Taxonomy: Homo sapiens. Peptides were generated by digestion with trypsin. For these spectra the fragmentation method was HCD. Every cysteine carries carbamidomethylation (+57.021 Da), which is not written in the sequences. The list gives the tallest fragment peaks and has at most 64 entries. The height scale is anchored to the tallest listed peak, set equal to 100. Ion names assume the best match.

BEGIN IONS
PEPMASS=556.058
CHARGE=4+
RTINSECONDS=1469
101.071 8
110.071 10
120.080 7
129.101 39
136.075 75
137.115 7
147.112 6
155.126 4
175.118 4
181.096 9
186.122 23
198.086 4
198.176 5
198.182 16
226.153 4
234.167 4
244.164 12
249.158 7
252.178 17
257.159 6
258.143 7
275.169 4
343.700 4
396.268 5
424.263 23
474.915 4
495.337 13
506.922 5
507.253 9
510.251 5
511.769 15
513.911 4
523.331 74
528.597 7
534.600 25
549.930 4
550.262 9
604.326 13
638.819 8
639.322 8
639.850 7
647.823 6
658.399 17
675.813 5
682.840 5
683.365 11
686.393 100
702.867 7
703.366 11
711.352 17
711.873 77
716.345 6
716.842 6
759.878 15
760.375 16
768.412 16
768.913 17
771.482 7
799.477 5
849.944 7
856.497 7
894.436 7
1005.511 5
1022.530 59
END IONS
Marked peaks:
m/z 147.11: y1
m/z 275.17: y2
m/z 1022.53: y8
m/z 511.77: y8^2
m/z 604.33: y10^2
m/z 639.85: y11^2
m/z 683.37: y12^2
m/z 711.87: y13^2
m/z 474.92: y13^3
m/z 768.41: y14^2
m/z 849.94: y15^2
m/z 424.26: b4
m/z 523.33: b5
m/z 686.39: b6
m/z 343.70: b6^2
m/z 799.48: b7
m/z 856.50: b8
m/z 129.10: y1-H2O
m/z 257.16: y2-H2O
m/z 258.14: y2-NH3
m/z 1005.51: y8-NH3
m/z 702.87: y13-H2O^2
m/z 396.27: a4
m/z 495.34: a5
m/z 658.40: a6
m/z 771.48: a7
m/z 186.12: int. GK
m/z 226.15: int. KP
m/z 101.07: immonium Q
m/z 110.07: immonium H
m/z 136.08: immonium Y
m/z 703.37: y13-H2O^2 13C
m/z 768.91: y14^2 13C
ID: RPAVVYIGSAGKPHERVEQK - 99%
Monoisotopic mass: 2220.2127 Da
Intensity explained: 72%
Organism: Homo sapiens
Observed mass: 2220.203 Da
Residues whose order the peaks leave open: R1-V4, G11-K12, P13-E18